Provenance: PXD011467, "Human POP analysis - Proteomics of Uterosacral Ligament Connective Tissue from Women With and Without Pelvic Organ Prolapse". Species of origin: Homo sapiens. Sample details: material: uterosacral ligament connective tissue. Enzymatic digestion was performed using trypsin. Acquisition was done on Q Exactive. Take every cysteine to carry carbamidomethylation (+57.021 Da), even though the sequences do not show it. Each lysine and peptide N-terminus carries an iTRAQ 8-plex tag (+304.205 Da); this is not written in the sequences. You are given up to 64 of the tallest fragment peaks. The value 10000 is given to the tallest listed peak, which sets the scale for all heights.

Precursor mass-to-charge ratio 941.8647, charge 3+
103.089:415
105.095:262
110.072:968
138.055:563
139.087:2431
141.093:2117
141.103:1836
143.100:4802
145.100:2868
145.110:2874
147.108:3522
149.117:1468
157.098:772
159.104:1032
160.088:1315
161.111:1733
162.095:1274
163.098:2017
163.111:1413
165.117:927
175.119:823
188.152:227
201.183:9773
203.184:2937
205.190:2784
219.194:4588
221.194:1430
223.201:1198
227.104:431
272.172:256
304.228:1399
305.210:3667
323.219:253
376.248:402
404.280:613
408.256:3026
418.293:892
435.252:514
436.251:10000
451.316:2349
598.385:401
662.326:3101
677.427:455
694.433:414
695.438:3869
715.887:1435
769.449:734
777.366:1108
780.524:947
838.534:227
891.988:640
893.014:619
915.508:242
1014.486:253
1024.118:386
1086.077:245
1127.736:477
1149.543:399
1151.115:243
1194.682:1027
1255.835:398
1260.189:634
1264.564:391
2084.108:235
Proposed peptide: MPEDGLSDDKKPFK
P(correct): 99%
PTMs: only the fixed ones
Formula: C98[13C]28H207N29[15N]4O36S
Calculated monoisotopic mass: 2822.5923 Da
Mass error: -7.1 ppm
Intensity explained: 28%
Bonds covered: 8 of 13
Source protein: Caldesmon (CALD1, Q05682)
Protein positions: 622-635
Protein's organism: Homo sapiens
Measured neutral mass: 2822.572 Da
Order not shown by the fragments: P2-D4, G5-D8
What each peak is:
103.089:415 (none)
105.095:262 (none)
110.072:968 (none)
138.055:563 (none)
139.087:2431 (none)
141.093:2117 (none)
141.103:1836 (none)
143.100:4802 (none)
145.100:2868 (none)
145.110:2874 (none)
147.108:3522 (none)
149.117:1468 (none)
157.098:772 (none)
159.104:1032 (none)
160.088:1315 (none)
161.111:1733 (none)
162.095:1274 (none)
163.098:2017 (none)
163.111:1413 (none)
165.117:927 (none)
175.119:823 (none)
188.152:227 (none)
201.183:9773 (none)
203.184:2937 (none)
205.190:2784 (none)
219.194:4588 (none)
221.194:1430 (none)
223.201:1198 (none)
227.104:431 (none)
272.172:256 (none)
304.228:1399 (none)
305.210:3667 (whole tag)
323.219:253 (none)
376.248:402 (none)
404.280:613 (none)
408.256:3026 (a1)
418.293:892 (none)
435.252:514 (none)
436.251:10000 (b1)
451.316:2349 (y1)
598.385:401 (y2)
662.326:3101 (none)
677.427:455 (y3-18)
694.433:414 (none)
695.438:3869 (y3)
715.887:1435 (none)
769.449:734 (none)
777.366:1108 (b4)
780.524:947 (y5^2)
838.534:227 (none)
891.988:640 (none)
893.014:619 (none)
915.508:242 (none)
1014.486:253 (none)
1024.118:386 (y10^2)
1086.077:245 (none)
1127.736:477 (y4)
1149.543:399 (b8)
1151.115:243 (none)
1194.682:1027 (y13^2)
1255.835:398 (none)
1260.189:634 (none)
1264.564:391 (b9)
2084.108:235 (none)